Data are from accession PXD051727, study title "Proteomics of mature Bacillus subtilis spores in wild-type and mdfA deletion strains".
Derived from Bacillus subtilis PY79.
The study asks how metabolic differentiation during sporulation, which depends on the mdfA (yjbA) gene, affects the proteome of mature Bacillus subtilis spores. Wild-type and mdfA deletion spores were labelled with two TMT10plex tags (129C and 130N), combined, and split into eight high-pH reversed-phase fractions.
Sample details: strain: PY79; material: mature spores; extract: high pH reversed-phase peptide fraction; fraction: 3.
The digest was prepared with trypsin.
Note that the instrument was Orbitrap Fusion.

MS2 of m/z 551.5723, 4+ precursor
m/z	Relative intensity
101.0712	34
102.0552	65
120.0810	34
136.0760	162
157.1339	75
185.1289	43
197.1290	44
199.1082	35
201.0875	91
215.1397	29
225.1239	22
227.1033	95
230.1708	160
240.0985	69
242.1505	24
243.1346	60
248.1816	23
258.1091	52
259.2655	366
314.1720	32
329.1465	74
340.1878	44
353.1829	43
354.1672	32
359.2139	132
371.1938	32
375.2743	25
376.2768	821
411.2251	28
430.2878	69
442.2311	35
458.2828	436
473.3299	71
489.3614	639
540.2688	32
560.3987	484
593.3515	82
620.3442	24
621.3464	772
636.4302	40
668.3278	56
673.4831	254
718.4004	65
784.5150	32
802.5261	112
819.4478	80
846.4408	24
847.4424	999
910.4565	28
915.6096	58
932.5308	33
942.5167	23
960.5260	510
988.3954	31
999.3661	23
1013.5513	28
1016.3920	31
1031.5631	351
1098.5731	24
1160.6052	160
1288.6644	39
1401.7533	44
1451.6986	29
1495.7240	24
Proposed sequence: (tmt)-EVYPELAEQLELAIK(tmt) - confident, 99%
Chemical formula: C96[13C]8H169N19[15N]2O30 | Theoretical neutral mass: 2202.2553 Da | Share of listed intensity explained: 90% | Cleavages seen: 14 of 14 | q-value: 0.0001 | Observed mass: 2202.260 Da
Marked peaks:
mz,ion
101.0712,Imm-Q
102.0552,Imm-E
136.0760,Imm-Y
157.1339,int. LA-CO
185.1289,int. LA
199.1082,int. PE-CO
201.0875,int. AE
215.1397,int. EL-CO
225.1239,int. EL-H2O
227.1033,int. PE
230.1708,tag ion
240.0985,int. EQ-H2O
242.1505,int. QL
243.1346,int. EL
258.1091,int. EQ
314.1720,int. ELA
329.1465,int. AEQ
340.1878,int. PEL
353.1829,int. EQL-H2O
359.2139,b1
371.1938,int. EQL
376.2768,y1
411.2251,int. PELA
430.2878,a2
442.2311,int. LAEQ
458.2828,b2
489.3614,y2
540.2688,int. PELAE
560.3987,y3
593.3515,a3
621.3464,b3
668.3278,int. PELAEQ
673.4831,y4
718.4004,b4
784.5150,y5-H2O
802.5261,y5
819.4478,a5
847.4424,b5
915.6096,y6
932.5308,a6
942.5167,b6-H2O
960.5260,b6
1013.5513,b7-H2O
1031.5631,b7
1160.6052,b8
1288.6644,b9
1401.7533,b10